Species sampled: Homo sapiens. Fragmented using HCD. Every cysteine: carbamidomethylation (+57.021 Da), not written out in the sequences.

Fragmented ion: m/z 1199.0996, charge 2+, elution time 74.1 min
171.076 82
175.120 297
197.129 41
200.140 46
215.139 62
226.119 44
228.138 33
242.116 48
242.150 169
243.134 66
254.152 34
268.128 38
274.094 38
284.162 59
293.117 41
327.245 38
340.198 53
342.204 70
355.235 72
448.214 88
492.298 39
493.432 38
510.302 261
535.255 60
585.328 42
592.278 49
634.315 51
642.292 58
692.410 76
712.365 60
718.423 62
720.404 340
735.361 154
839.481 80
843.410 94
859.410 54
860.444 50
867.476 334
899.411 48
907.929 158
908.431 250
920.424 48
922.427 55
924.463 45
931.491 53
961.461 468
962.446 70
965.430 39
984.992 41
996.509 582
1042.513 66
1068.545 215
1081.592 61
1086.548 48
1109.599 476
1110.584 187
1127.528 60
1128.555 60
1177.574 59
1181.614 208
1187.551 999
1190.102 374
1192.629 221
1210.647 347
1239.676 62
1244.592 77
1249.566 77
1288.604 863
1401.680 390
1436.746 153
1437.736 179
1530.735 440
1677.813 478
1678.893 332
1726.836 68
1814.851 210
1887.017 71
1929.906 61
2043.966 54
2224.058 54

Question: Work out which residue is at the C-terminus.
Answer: R, arginine.

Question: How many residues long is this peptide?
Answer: Number of residues: 22.

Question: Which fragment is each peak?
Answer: y1 +R (175.120) | y4 +TGD (448.214) | y6 +SV (634.315) | y7 +T (735.361) | y9 +PE (961.461) | y11 +PE (1187.551) | y12 +T (1288.604) | y13 +I (1401.680) | y14 +E (1530.735) | y15 +F (1677.813) | y16 +H (1814.851) | y16 2+ (907.929) | y17 +D (1929.906) | y17 2+ (965.430) | b3 +LGA (242.150) | b4 +L (355.235) | b7 +LDH (720.404) | b8 +F (867.476) | b9 +E (996.509) | b10 +I (1109.599) | b11 +T (1210.647) | b13 +PE (1436.746) | y16-NH3 2+ (899.411) | b11-H2O (1192.629) | a7 (692.410) | a8 (839.481) | precursor-H2O 2+ (1190.102) | internal IT-H2O (197.129) | internal IT (215.139) | internal EI (243.134) | internal LLD (342.204) | y16 2+ 13C (908.431)

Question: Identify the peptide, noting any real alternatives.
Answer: {"LGALLDHFEITPEPETSVTGDR": "99%"}

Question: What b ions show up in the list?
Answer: b3, b4, b7, b8, b9, b10, b11 and b13.

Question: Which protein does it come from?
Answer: Collagen alpha-6(VI) chain (COL6A6, A6NMZ7), residues 1988 to 2009.

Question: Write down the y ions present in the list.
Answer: y1, y4, y6, y7, y9, y11, y12, y13, y14, y15, y16 and y17.